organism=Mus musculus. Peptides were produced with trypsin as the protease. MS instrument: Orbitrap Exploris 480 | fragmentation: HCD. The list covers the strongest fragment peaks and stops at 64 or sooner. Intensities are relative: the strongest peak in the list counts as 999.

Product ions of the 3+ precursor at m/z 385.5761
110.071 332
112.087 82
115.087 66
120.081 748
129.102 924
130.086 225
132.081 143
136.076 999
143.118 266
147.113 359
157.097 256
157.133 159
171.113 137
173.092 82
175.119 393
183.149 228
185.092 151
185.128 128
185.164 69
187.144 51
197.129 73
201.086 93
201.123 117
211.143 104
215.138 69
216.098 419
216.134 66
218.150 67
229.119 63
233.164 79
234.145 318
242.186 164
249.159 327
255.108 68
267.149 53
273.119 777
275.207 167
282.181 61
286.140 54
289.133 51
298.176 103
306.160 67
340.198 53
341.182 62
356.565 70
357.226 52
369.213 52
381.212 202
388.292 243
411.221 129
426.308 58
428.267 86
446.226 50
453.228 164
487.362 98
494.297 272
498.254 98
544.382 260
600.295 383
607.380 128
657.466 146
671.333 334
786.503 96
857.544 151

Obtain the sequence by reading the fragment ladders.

The precursor is at m/z 385.5761, its charge is 3+, and its neutral mass is 1153.706 Da.

y ions: C-terminus first, starting mass water plus a proton (19.018):
y1 147.113: +128.095 = K
y2 275.207: +128.094 = K
y3 388.292: +113.085 = L/I
y4 487.362: +99.070 = V
y5 544.382: +57.020 = G
y6 657.466: +113.084 = L/I
y7 786.503: +129.037 = E
y8 857.544: +71.041 = A
Taking the last y ion from MH+ leaves 297.17 = residues left unassigned

b series | from N-terminus | start H+ (1.007):
b2 185.092: +184.085 = possibly P + S (order not shown)
b3 298.176: +113.084 = L/I
b4 369.213: +71.037 = A
b5 498.254: +129.041 = E

Together the steps give <184.085>LAELGVLKK, with each open stretch written as its mass. L stands for leucine or isoleucine, which have the same mass.

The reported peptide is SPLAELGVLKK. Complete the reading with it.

184.085: SP, 184.085 by calculation
Its calculated mass is 1153.707 Da, and the precursor gives 1153.706.

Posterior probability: 0.99
Interpreted peaks:
- y1-H2O, 129.10
- y1-NH3, 130.09
- y1, 147.11
- a2, 157.10
- b2, 185.09
- y2, 275.21
- b3, 298.18
- y10+++, 356.57
- b4, 369.21
- y3, 388.29
- y4, 487.36
- b5, 498.25
- y5, 544.38
- y6, 657.47
- y7, 786.50
- y8, 857.54